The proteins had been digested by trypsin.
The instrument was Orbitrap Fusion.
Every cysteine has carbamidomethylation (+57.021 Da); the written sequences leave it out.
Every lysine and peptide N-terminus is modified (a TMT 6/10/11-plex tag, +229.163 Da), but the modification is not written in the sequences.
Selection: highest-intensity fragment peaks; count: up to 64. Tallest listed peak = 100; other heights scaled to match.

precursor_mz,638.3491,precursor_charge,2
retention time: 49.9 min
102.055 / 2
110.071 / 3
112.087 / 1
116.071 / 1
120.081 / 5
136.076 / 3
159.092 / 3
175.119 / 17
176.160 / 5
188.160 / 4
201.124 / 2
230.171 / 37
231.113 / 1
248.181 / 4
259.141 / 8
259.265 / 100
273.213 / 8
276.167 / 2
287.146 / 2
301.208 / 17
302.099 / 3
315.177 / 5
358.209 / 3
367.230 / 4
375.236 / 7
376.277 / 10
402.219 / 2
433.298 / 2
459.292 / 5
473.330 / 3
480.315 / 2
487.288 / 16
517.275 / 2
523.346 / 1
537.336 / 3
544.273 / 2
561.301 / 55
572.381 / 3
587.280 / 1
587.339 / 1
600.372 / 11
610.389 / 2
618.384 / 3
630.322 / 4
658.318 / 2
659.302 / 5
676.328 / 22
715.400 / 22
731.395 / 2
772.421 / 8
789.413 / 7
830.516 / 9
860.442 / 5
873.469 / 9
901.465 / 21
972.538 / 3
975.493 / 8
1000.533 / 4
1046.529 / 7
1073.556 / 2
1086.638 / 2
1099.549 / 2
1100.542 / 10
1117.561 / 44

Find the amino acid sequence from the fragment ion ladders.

Precursor at m/z 638.3491 and 2+, hence neutral mass 1274.684 Da.

y-ion series, C-terminus onward, starting at 19.018 (water plus a proton):
y1 175.119: +156.101 = R
y2 276.167: +101.048 = T
y3 375.236: +99.069 = V
y ion 561.301: +186.065 = possibly W, or A + D, or E + G
y ion 676.328: +115.027 = a gap consistent with D
y ion 789.413: +113.085 = L/I
y ion 975.493: +186.080 = W
From the last y ion up to MH+: 300.20 = A with the terminal +229.16

b-ion series, N-terminus onward, starting at 1.007 (a proton):
b1 301.208: +300.201 = A with the terminal +229.16
b2 487.288: +186.080 = W
b3 600.372: +113.084 = L/I
b4 715.400: +115.028 = a gap consistent with D
b5 772.421: +57.021 = G
b6 901.465: +129.044 = E
b7 1000.533: +99.068 = V
End of the b ladder to MH+ - H2O: 257.15 = possibly R + T

So far the sequence reads AWL[115.028 Da]GEVTR, with masses in place of the unread parts. Read L as L or I.

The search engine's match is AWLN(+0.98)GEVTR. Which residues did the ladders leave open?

Gap 115.028 -> N(+0.98) (115.027)
Calculated mass 1274.682 Da; observed 1274.684 Da.

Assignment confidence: 99%
Peak labels: 175.119 (y1+), 276.167 (y2+), 375.236 (y3+), 561.301 (y5+), 676.328 (y6+), 789.413 (y7+), 975.493 (y8+), 301.208 (b1+), 487.288 (b2+), 600.372 (b3+), 715.400 (b4+), 772.421 (b5+), 901.465 (b6+), 1000.533 (b7+), 259.141 (y2-NH3+), 358.209 (y3-NH3+), 544.273 (y5-NH3+), 658.318 (y6-H2O+), 659.302 (y6-NH3+), 273.213 (a1+), 459.292 (a2+), 572.381 (a3+), 873.469 (a6+), 972.538 (a7+), 201.124 (internal VT), 302.099 (internal N(+0.98)GE), 102.055 (immonium E), 112.087 (immonium R-NH3), 159.092 (immonium W), 230.171 (intact tag)